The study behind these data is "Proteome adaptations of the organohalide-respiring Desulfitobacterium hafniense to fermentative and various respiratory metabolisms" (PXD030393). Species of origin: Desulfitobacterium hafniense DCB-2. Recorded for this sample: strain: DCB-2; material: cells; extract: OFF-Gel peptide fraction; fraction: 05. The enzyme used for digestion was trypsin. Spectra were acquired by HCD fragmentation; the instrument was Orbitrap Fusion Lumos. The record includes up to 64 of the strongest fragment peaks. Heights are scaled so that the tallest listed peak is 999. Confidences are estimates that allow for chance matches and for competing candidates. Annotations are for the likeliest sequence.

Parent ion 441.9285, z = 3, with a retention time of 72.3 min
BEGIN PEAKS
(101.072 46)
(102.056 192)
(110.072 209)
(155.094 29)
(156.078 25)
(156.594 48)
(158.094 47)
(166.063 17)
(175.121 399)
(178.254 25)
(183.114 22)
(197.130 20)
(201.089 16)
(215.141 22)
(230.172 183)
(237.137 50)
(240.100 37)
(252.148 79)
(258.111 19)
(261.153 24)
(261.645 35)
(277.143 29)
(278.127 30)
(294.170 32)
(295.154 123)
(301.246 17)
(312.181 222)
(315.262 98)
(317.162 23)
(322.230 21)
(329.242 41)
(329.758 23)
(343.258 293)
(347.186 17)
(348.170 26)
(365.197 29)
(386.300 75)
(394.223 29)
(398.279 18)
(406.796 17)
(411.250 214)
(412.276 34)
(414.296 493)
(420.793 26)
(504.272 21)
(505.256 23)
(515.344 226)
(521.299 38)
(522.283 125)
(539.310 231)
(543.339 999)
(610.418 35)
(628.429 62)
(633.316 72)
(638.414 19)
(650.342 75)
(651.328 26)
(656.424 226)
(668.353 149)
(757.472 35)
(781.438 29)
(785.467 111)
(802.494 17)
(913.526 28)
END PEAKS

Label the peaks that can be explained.
543.339 b3, 414.296 b2, 175.121 y1, 343.258 b1, 539.310 y4, 515.344 a3, 656.424 b4, 312.181 y2, 411.250 y3, 110.072 imm(H), 102.056 imm(E), 230.172 intact tag, 668.353 y5, 522.283 y4-NH3, 295.154 y2-NH3, 785.467 b5, 315.262 a1, 650.342 y5-H2O, 386.300 a2, 628.429 a4, 237.137 int VH, 156.594 y2²⁺, 158.094 y1-NH3, 101.072 imm(Q), 521.299 y4-H2O, 240.100 int EQ-H2O, 757.472 a5, 261.645 y4-NH3²⁺, 294.170 y2-H2O, 394.223 y3-NH3, 781.438 y6, 365.197 int QVH, 913.526 b6, 651.328 y5-NH3, 261.153 y6³⁺, 258.111 int EQ, 638.414 b4-H2O, 201.089 int AE

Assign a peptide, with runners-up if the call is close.
(tmt)-LAELEQVHR [99%]